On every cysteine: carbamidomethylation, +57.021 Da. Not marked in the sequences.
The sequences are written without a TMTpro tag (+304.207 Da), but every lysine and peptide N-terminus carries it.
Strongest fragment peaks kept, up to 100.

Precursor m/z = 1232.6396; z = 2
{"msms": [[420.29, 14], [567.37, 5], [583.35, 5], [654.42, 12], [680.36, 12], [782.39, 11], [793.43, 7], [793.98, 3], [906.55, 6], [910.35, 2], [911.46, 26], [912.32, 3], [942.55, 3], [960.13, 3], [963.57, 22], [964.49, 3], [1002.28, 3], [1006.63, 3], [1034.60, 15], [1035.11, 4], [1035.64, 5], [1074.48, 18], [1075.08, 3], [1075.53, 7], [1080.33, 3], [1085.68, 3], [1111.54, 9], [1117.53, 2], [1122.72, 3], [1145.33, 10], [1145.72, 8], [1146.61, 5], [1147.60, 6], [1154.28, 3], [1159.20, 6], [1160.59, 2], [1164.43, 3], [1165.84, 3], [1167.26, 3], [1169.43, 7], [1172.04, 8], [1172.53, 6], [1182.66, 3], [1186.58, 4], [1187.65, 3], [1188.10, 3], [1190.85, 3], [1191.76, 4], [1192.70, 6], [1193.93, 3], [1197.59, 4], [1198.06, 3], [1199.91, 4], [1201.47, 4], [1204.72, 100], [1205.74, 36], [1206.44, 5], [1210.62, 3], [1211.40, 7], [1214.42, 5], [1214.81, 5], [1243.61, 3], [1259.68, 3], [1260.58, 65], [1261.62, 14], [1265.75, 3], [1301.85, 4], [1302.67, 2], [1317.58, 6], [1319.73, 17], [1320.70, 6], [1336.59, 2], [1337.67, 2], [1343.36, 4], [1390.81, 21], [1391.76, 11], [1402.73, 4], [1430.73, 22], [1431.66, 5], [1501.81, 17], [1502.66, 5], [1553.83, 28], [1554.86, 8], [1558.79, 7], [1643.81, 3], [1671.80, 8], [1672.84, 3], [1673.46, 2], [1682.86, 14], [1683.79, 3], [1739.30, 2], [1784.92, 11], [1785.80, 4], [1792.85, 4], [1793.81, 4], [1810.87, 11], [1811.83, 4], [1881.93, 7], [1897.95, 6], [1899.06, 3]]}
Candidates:
- DYAQEYADGLAGLILSGTFR - confident, 99%
Modifications: only the fixed ones
Formula: C105[13C]7H171N25[15N]2O35
Monoisotopic mass: 2463.2606 Da
Protein: Lysophospholipase, Monoglyceride lipase, putative (KY5_7181, A0A291QKG1)
Species: Streptomyces formicae
Measured neutral mass: 2463.265 Da
Labelled peaks: y5 at 567.37, y6 +L at 680.36, y7 +I at 793.43, y8 +L at 906.55, y9 +G at 963.57, y10 +A at 1034.60, y11 +L at 1147.60, y12 +G at 1204.72, y13 +D at 1319.73, y14 +A at 1390.81, y15 +Y at 1553.83, y16 +E at 1682.86, y17 +Q at 1810.87, y18 +A at 1881.93, b1 +D at 420.29, b2 +Y at 583.35, b3 +A at 654.42, b4 +Q at 782.39, b5 +E at 911.46, b6 +Y at 1074.48, b8 +AD at 1260.58, b9 +G at 1317.58, b10 +L at 1430.73, b11 +A at 1501.81, b12 +G at 1558.79, b13 +L at 1671.80, b14 +I at 1784.92, b15 +L at 1897.95, y17-H2O at 1792.85, b8-NH3 at 1243.61, a7 at 1117.53, a10 at 1402.73, a13 at 1643.81, b5+i at 912.32, y9+i at 964.49, y12+i at 1205.74, b8+i at 1261.62, y13+i at 1320.70, y14+i at 1391.76, b10+i at 1431.66, b11+i at 1502.66, y15+i at 1554.86, b13+i at 1672.84, y16+i at 1683.79, b14+i at 1785.80, y17+i at 1811.83, b15+i at 1899.06

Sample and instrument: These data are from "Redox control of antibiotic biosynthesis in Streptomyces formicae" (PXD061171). The sample material stems from Streptomyces formicae. Conditions of this sample: material: whole-cell biomass; medium: SFM agar; time: 5 days growth. Protein cleavage by trypsin. Peptides were fragmented with CID and the spectra were recorded on Orbitrap Eclipse. The fragment scans are low resolution (about ±0.5 m/z).